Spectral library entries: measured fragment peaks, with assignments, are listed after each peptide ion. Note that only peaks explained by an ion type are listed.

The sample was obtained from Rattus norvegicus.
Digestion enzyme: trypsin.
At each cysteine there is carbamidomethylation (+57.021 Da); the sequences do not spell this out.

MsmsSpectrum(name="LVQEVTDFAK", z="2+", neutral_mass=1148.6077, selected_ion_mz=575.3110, peaks=[(129.102, 100, "y(1)-H2O"), (185.164, 88, "a(2)"), (101.071, 28, "immonium Q"), (147.112, 28, "y(1)"), (581.291, 25, "y(5)"), (120.081, 25, "immonium F"), (365.217, 24, "y(3)"), (218.149, 19, "y(2)"), (680.358, 15, "y(6)"), (480.244, 15, "y(4)"), (213.159, 14, "b(2)"), (130.086, 13, "y(1)-NH3"), (809.400, 12, "y(7)"), (460.228, 11, "y(8)-H2O++"), (920.436, 11, "y(8)-NH3"), (258.108, 10, "internal QE"), (364.149, 9, "internal TDF"), (357.176, 8, "internal VQE"), (228.134, 8, "internal VQ"), (201.123, 8, "y(2)-NH3"), (937.458, 8, "y(8)"), (217.081, 7, "internal TD"), (240.097, 7, "internal QE-H2O"), (230.113, 5, "internal QE-CO"), (200.139, 5, "y(2)-H2O"), (316.149, 5, "internal VTD"), (339.165, 5, "internal VQE-H2O"), (435.185, 4, "internal TDFA"), (211.107, 4, "internal EV-H2O"), (263.101, 4, "internal DF"), (919.446, 4, "y(8)-H2O"), (341.218, 4, "b(3)"), (219.112, 3, "internal FA"), (463.216, 3, "y(4)-NH3"), (229.118, 3, "internal EV"), (298.138, 3, "internal VTD-H2O")])
Conf.: 99%